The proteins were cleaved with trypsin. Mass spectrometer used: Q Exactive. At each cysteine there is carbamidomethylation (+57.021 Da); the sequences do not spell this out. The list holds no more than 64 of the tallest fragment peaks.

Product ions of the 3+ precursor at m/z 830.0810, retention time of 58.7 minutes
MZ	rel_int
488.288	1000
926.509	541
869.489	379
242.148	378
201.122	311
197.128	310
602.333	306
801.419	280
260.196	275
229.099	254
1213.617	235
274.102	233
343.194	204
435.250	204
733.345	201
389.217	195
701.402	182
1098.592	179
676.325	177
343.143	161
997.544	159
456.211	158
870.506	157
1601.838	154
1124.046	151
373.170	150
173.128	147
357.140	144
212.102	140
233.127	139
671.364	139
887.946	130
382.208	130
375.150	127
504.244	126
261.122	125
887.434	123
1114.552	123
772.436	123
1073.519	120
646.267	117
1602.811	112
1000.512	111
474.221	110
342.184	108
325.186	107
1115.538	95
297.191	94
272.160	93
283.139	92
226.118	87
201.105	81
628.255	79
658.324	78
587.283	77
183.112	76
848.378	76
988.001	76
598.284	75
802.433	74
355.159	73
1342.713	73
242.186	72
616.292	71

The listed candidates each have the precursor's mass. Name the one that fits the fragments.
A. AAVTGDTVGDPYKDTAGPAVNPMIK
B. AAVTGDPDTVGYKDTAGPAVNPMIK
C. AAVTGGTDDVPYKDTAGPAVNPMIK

The answer is A, AAVTGDTVGDPYKDTAGPAVNPMIK. Ion types: b and y; matched: 20 for A, 16 for B and 18 for C.

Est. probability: 99%
Fragment annotation: int. VT-CO 173.128, int. VT-H2O 183.112, int. PM-CO 201.105, int. VT 201.122, int. NP 212.102, int. AGP 226.118, int. PM 229.099, int. PY-CO 233.127, b_3 242.148, y_2-H2O 242.186, y_2 260.196, int. PY 261.122, int. AVT 272.160, int. TGD 274.102, b_4-H2O 325.186, int. PMI 342.184, int. NPM 343.143, b_4 343.194, int. VTGD 373.170, int. TGDT 375.150, b_5-H2O 382.208, int. PYK 389.217, y_8(2+) 435.250, y_4 488.288, int. DPYK 504.244, b_7-H2O 598.284, y_5 602.333, b_7 616.292, y_13(2+) 671.364, int. PYKDTA 676.325, y_6 701.402, y_7 772.436, y_15(2+) 801.419, y_8 869.489, y_17(2+) 887.434, y_9 926.509, y_10 997.544, y_21(2+) 1073.519, y_11 1098.592, y_22-NH3(2+) 1115.538, y_22(2+) 1124.046, y_12 1213.617, y_15 1601.838